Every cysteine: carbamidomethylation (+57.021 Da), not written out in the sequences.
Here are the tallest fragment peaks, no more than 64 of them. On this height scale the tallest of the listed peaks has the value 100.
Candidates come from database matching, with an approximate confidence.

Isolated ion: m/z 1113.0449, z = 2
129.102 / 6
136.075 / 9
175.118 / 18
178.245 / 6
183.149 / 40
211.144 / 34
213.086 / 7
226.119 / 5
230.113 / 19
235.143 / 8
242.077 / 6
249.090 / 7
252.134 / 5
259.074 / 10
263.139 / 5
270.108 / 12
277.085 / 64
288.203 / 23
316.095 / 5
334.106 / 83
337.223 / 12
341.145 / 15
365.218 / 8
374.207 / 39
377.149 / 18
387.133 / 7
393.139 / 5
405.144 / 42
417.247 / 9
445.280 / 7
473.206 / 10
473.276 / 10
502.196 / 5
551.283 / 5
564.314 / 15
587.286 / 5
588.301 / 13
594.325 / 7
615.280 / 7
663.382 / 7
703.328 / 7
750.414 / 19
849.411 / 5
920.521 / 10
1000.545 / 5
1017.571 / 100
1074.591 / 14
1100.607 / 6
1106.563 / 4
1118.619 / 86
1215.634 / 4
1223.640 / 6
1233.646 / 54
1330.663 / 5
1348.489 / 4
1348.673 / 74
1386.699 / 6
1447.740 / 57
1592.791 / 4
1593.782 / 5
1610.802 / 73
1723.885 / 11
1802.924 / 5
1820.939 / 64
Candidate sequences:
1. M[+15.9949]EGAPIYVDDTPGLSVFELR, 99%
Modifications: oxidation on M1 | Molecular formula: C99H153N23O33S | Calculated monoisotopic mass: 2224.0722 Da | Intensity explained: 89% | Cleavages seen: 17 of 19 | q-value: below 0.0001 | Order not fixed by the main ion series: M1-E2, G13-L14
Peak annotations:
| m/z | ion |
|---|---|
| 136.08 | imm Y |
| 175.12 | y1 |
| 183.15 | internal PI-CO |
| 211.14 | internal PI |
| 213.09 | b2-CH4SO |
| 226.12 | internal GAP |
| 235.14 | internal YV-CO |
| 249.09 | a2 |
| 259.07 | b2-H2O |
| 263.14 | internal YV |
| 270.11 | b3-CH4SO |
| 277.09 | b2 |
| 288.20 | y2 |
| 316.10 | b3-H2O |
| 334.11 | b3 |
| 341.15 | b4-CH4SO |
| 374.21 | internal PIY |
| 377.15 | a4 |
| 387.13 | b4-H2O |
| 405.14 | b4 |
| 417.25 | y3 |
| 473.28 | internal PIYV |
| 502.20 | b5 |
| 551.28 | b6-CH4SO |
| 564.31 | y4 |
| 587.29 | a6 |
| 588.30 | internal PIYVD |
| 615.28 | b6 |
| 663.38 | y5 |
| 703.33 | internal PIYVDD |
| 750.41 | y6 |
| 920.52 | y8 |
| 1000.55 | y9-NH3 |
| 1017.57 | y9 |
| 1100.61 | y10-H2O |
| 1118.62 | y10 |
| 1215.63 | y11-H2O |
| 1233.65 | y11 |
| 1330.66 | y12-H2O |
| 1348.67 | y12 |
| 1447.74 | y13 |
| 1592.79 | y14-H2O |
| 1593.78 | y14-NH3 |
| 1610.80 | y14 |
| 1723.89 | y15 |
| 1802.92 | y16-H2O |
| 1820.94 | y16 |

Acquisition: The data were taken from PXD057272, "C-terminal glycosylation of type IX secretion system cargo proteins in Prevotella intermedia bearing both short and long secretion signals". This one is from Prevotella intermedia ATCC 25611 = DSM 20706. Experimental condition: strain: ATCC 25611; medium: brain-heart infusion and tryptic soy broth with hemin, vitamin K and cysteine; time: 24 h growth. Peptides were produced with trypsin as the protease. Acquired on Orbitrap Fusion Lumos.